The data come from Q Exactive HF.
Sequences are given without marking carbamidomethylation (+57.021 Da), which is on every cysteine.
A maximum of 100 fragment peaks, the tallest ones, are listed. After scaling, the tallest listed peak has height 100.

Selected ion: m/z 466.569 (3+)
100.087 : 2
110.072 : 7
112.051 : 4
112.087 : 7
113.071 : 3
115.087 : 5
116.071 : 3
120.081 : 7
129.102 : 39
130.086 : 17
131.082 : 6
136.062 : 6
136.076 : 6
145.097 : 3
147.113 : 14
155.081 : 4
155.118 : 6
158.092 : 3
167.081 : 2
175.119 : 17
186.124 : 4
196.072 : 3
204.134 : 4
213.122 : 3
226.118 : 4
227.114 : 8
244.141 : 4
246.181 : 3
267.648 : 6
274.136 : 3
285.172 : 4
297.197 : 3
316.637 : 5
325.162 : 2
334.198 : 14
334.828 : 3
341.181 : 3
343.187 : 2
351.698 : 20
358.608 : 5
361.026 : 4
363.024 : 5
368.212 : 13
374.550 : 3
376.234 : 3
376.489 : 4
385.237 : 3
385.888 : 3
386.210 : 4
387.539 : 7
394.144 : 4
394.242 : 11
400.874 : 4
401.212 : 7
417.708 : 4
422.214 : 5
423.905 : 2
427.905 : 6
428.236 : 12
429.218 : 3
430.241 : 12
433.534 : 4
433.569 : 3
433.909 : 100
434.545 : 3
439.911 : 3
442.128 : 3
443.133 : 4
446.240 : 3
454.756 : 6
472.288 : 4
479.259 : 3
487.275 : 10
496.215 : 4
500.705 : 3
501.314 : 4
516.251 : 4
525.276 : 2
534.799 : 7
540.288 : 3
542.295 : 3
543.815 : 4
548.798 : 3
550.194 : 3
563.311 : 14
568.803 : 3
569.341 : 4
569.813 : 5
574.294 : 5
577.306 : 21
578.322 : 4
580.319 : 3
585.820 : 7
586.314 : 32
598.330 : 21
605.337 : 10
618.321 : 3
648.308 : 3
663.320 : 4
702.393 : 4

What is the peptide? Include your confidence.
SRVSVS[+79.9663]PGRTSGK
How sure: 0.99

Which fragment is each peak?
y1: 147.113
y2: 204.134
y6: 605.337
y7: 702.393
y7++: 351.698
b2: 244.141
b4: 430.241
y1-H2O: 129.102
y1-NH3: 130.086
y2-H2O: 186.124
y7-NH3++: 343.187
y8-H3PO4++: 386.210
y10-H3PO4++: 479.259
b2-NH3: 227.114
b6-H3PO4: 598.330
b9-H3PO4++: 454.756
b11-H3PO4++: 548.798
b12-H3PO4++: 577.306
precursor-H3PO4+++: 433.909
immonium R-NH3: 112.087

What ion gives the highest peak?
The peak at m/z 433.909 is assigned to precursor-H3PO4+++, which represents the whole peptide after loss of phosphoric acid.

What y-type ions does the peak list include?
y1, y2, y6 and y7.

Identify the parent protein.
Serine/arginine repetitive matrix protein 1 (SRRM1, Q8IYB3), residues 426 to 438.